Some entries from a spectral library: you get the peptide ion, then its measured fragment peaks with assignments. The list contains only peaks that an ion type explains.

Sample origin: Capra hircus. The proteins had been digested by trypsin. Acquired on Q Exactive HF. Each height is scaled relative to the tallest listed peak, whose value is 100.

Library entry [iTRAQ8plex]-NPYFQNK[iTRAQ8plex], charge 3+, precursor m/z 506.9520
    m/z 101.071 intensidad 6 [immonium Q]
    m/z 136.076 intensidad 6 [immonium Y]
    m/z 305.208 intensidad 9 [whole tag]
    m/z 391.256 intensidad 4 [a1+]
    m/z 419.251 intensidad 100 [b1+]
    m/z 451.315 intensidad 12 [y1+]
    m/z 516.304 intensidad 6 [b2+]
    m/z 548.337 intensidad 2 [y2-NH3+]
    m/z 565.356 intensidad 10 [y2+]
    m/z 651.369 intensidad 6 [a3+]
    m/z 676.389 intensidad 5 [y3-NH3+]
    m/z 679.370 intensidad 8 [b3+]
    m/z 693.412 intensidad 4 [y3+]
Match probability: 99%